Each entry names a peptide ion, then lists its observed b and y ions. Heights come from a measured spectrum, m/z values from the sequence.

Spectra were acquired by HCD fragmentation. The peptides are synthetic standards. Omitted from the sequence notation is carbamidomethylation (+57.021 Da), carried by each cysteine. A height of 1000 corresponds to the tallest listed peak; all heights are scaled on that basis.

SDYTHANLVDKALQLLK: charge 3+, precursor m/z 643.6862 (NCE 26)
MZ=147.113; intensity=576; ann=y1
MZ=203.066; intensity=120; ann=b2
MZ=260.197; intensity=303; ann=y2
MZ=366.130; intensity=128; ann=b3
MZ=373.281; intensity=91; ann=y3
MZ=407.281; intensity=301; ann=y7^2
MZ=451.704; intensity=147; ann=b8^2
MZ=464.795; intensity=105; ann=y8^2
MZ=467.177; intensity=134; ann=b4
MZ=514.329; intensity=107; ann=y9^2
MZ=614.424; intensity=141; ann=y5
MZ=627.893; intensity=78; ann=y11^2
MZ=658.318; intensity=139; ann=b12^2
MZ=663.411; intensity=506; ann=y12^2
MZ=685.461; intensity=491; ann=y6
MZ=731.941; intensity=1000; ann=y13^2
MZ=778.889; intensity=306; ann=b14^2
MZ=782.464; intensity=840; ann=y14^2
MZ=789.316; intensity=91; ann=b7
MZ=813.556; intensity=121; ann=y7
MZ=835.431; intensity=807; ann=b15^2
MZ=863.996; intensity=663; ann=y15^2
MZ=891.973; intensity=103; ann=b16^2
MZ=902.400; intensity=463; ann=b8
MZ=928.583; intensity=498; ann=y8
MZ=1116.496; intensity=272; ann=b10

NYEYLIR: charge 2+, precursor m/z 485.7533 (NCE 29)
MZ=175.119; intensity=150; ann=y1
MZ=278.114; intensity=205; ann=b2
MZ=282.679; intensity=7; ann=y4^2
MZ=288.203; intensity=137; ann=y2
MZ=401.287; intensity=206; ann=y3
MZ=407.156; intensity=119; ann=b3
MZ=428.732; intensity=28; ann=y6^2
MZ=564.350; intensity=709; ann=y4
MZ=570.219; intensity=8; ann=b4
MZ=683.304; intensity=3; ann=b5
MZ=693.393; intensity=1000; ann=y5
MZ=856.456; intensity=82; ann=y6

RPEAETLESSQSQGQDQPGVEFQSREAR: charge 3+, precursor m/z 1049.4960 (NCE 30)
MZ=175.119; intensity=116; ann=y1
MZ=246.156; intensity=227; ann=y2
MZ=254.161; intensity=113; ann=b2
MZ=375.199; intensity=26; ann=y3
MZ=383.204; intensity=74; ann=b3
MZ=447.233; intensity=128; ann=y7^2
MZ=583.283; intensity=48; ann=b5
MZ=589.799; intensity=35; ann=y10^2
MZ=638.326; intensity=198; ann=y11^2
MZ=658.310; intensity=42; ann=b12^2
MZ=684.331; intensity=27; ann=b6
MZ=702.355; intensity=1000; ann=y12^2
MZ=797.415; intensity=39; ann=b7
MZ=926.458; intensity=133; ann=b8
MZ=1013.490; intensity=54; ann=b9
MZ=1022.501; intensity=30; ann=y8
MZ=1100.522; intensity=28; ann=b10
MZ=1111.015; intensity=112; ann=y20^2
MZ=1228.580; intensity=51; ann=b11
MZ=1275.644; intensity=50; ann=y11
MZ=1282.602; intensity=54; ann=y23^2
MZ=1315.612; intensity=30; ann=b12
MZ=1382.642; intensity=87; ann=y25^2
MZ=1386.645; intensity=35; ann=b25^2
MZ=1403.703; intensity=35; ann=y12
MZ=1443.671; intensity=44; ann=b13
MZ=1447.163; intensity=50; ann=y26^2
MZ=1451.166; intensity=54; ann=b26^2
MZ=1495.690; intensity=122; ann=y27^2
MZ=1743.778; intensity=357; ann=b16

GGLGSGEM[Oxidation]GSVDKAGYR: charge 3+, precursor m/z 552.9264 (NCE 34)
MZ=115.050; intensity=21; ann=b2
MZ=175.119; intensity=92; ann=y1
MZ=228.134; intensity=113; ann=b3
MZ=285.156; intensity=52; ann=b4
MZ=297.672; intensity=24; ann=y5^2
MZ=338.182; intensity=27; ann=y2
MZ=355.185; intensity=19; ann=y6^2
MZ=372.188; intensity=18; ann=b5
MZ=395.204; intensity=170; ann=y3
MZ=404.719; intensity=16; ann=y7^2
MZ=429.209; intensity=13; ann=b6
MZ=448.235; intensity=36; ann=y8^2
MZ=466.241; intensity=212; ann=y4
MZ=476.746; intensity=93; ann=y9^2
MZ=550.264; intensity=348; ann=y10^2
MZ=594.336; intensity=241; ann=y5
MZ=614.785; intensity=93; ann=y11^2
MZ=643.296; intensity=408; ann=y12^2
MZ=660.298; intensity=9; ann=b15^2
MZ=686.812; intensity=355; ann=y13^2
MZ=709.363; intensity=272; ann=y6
MZ=715.322; intensity=1000; ann=y14^2
MZ=771.865; intensity=27; ann=y15^2
MZ=808.431; intensity=138; ann=y7
MZ=895.463; intensity=116; ann=y8
MZ=952.485; intensity=351; ann=y9
MZ=1099.520; intensity=66; ann=y10

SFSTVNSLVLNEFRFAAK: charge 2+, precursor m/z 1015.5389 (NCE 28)
MZ=147.113; intensity=131; ann=y1
MZ=218.150; intensity=236; ann=y2
MZ=235.108; intensity=345; ann=b2
MZ=289.187; intensity=109; ann=y3
MZ=322.140; intensity=102; ann=b3
MZ=423.187; intensity=140; ann=b4
MZ=436.255; intensity=159; ann=y4
MZ=522.256; intensity=152; ann=b5
MZ=592.357; intensity=145; ann=y5
MZ=636.299; intensity=59; ann=b6
MZ=723.331; intensity=129; ann=b7
MZ=739.425; intensity=274; ann=y6
MZ=754.915; intensity=240; ann=y13^2
MZ=797.915; intensity=37; ann=b14^2
MZ=804.449; intensity=224; ann=y14^2
MZ=836.415; intensity=106; ann=b8
MZ=854.973; intensity=219; ann=y15^2
MZ=868.468; intensity=199; ann=y7
MZ=898.489; intensity=486; ann=y16^2
MZ=935.483; intensity=119; ann=b9
MZ=972.023; intensity=79; ann=y17^2
MZ=982.510; intensity=687; ann=y8
MZ=1048.567; intensity=79; ann=b10
MZ=1095.595; intensity=1000; ann=y9
MZ=1194.663; intensity=804; ann=y10
MZ=1291.653; intensity=60; ann=b12
MZ=1307.747; intensity=418; ann=y11
MZ=1394.779; intensity=462; ann=y12
MZ=1508.822; intensity=889; ann=y13
MZ=1594.822; intensity=64; ann=b14
MZ=1607.890; intensity=120; ann=y14
MZ=1708.938; intensity=48; ann=y15
MZ=1812.928; intensity=82; ann=b16
MZ=1883.965; intensity=78; ann=b17

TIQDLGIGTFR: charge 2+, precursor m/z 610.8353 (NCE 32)
MZ=175.119; intensity=58; ann=y1
MZ=215.139; intensity=236; ann=b2
MZ=322.187; intensity=53; ann=y2
MZ=343.198; intensity=54; ann=b3
MZ=423.235; intensity=44; ann=y3
MZ=458.225; intensity=116; ann=b4
MZ=480.257; intensity=518; ann=y4
MZ=503.769; intensity=27; ann=y9^2
MZ=571.309; intensity=6; ann=b5
MZ=593.341; intensity=138; ann=y5
MZ=628.330; intensity=7; ann=b6
MZ=650.362; intensity=802; ann=y6
MZ=763.446; intensity=478; ann=y7
MZ=878.473; intensity=566; ann=y8
MZ=1006.532; intensity=1000; ann=y9
MZ=1119.616; intensity=6; ann=y10

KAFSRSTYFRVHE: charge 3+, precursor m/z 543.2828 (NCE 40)
MZ=148.060; intensity=99; ann=y1
MZ=200.139; intensity=28; ann=b2
MZ=285.119; intensity=438; ann=y2
MZ=344.182; intensity=4; ann=y5^2
MZ=384.188; intensity=58; ann=y3
MZ=476.238; intensity=6; ann=y7^2
MZ=519.754; intensity=10; ann=y8^2
MZ=540.289; intensity=50; ann=y4
MZ=544.780; intensity=31; ann=b9^2
MZ=597.804; intensity=22; ann=y9^2
MZ=622.830; intensity=22; ann=b10^2
MZ=641.320; intensity=170; ann=y10^2
MZ=687.357; intensity=83; ann=y5
MZ=714.855; intensity=458; ann=y11^2
MZ=750.373; intensity=1000; ann=y12^2
MZ=850.421; intensity=62; ann=y6
MZ=951.468; intensity=51; ann=y7
MZ=1038.500; intensity=105; ann=y8

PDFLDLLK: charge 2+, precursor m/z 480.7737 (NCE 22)
MZ=147.113; intensity=409; ann=y1
MZ=213.087; intensity=882; ann=b2
MZ=260.197; intensity=103; ann=y2
MZ=360.155; intensity=249; ann=b3
MZ=373.281; intensity=252; ann=y3
MZ=488.308; intensity=117; ann=y4
MZ=588.266; intensity=298; ann=b5
MZ=601.392; intensity=109; ann=y5
MZ=701.350; intensity=145; ann=b6
MZ=748.460; intensity=1000; ann=y6
MZ=814.435; intensity=198; ann=b7
MZ=863.487; intensity=810; ann=y7

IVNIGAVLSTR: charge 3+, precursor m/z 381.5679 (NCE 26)
MZ=175.119; intensity=176; ann=y1
MZ=213.160; intensity=82; ann=b2
MZ=327.203; intensity=146; ann=b3
MZ=363.199; intensity=197; ann=y3
MZ=440.287; intensity=67; ann=b4
MZ=476.283; intensity=1000; ann=y4
MZ=568.345; intensity=100; ann=b6
MZ=575.351; intensity=179; ann=y5
MZ=646.388; intensity=68; ann=y6
MZ=703.410; intensity=217; ann=y7